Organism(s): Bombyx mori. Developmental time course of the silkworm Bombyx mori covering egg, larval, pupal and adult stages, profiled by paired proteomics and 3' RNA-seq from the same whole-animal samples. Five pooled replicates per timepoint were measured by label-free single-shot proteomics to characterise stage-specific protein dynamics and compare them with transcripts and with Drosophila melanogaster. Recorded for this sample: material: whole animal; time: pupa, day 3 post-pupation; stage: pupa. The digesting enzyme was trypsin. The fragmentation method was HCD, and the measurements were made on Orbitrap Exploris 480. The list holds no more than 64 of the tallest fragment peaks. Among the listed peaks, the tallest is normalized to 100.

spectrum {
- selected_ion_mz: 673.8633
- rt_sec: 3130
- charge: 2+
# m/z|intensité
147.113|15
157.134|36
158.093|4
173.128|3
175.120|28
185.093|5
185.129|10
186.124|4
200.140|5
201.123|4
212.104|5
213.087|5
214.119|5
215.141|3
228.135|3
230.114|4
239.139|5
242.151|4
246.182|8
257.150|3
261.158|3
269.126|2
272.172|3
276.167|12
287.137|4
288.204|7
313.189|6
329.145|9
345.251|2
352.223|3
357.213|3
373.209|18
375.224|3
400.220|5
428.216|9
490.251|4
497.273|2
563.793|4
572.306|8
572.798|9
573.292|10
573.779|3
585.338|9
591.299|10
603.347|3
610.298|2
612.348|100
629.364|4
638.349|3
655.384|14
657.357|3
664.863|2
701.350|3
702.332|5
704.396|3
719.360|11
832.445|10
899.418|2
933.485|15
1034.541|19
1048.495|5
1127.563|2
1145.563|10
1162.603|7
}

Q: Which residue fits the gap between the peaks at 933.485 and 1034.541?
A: It works out to 101.056, which fits threonine (T) (residue mass 101.048).

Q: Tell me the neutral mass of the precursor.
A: Computed: 1345.712 Da. Method: (m/z − 1.00728) × 2.

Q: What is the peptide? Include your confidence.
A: AIQTTLQTDEVK
Confidence in the match: high

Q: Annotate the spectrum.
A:
147.113 y1
246.182 y2
375.224 y3
490.251 y4
591.299 y5
719.360 y6
832.445 y7
933.485 y8
1034.541 y9
1162.603 y10
638.349 y11^2
185.129 b2
313.189 b3
357.213 y3-H2O
573.292 y5-H2O
701.350 y6-H2O
702.332 y6-NH3
1145.563 y10-NH3
572.798 y10-H2O^2
497.273 b5-H2O
157.134 a2
664.863 precursor-H2O^2

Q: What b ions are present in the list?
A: b2 and b3.

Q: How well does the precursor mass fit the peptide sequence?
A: Calculation gives m/z 673.8617, hence an error of +2.3 ppm.

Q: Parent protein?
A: Band 7 domain-containing protein (A0A8R2DN19), residues 82 to 93; it is shared, with other genes numbering 1.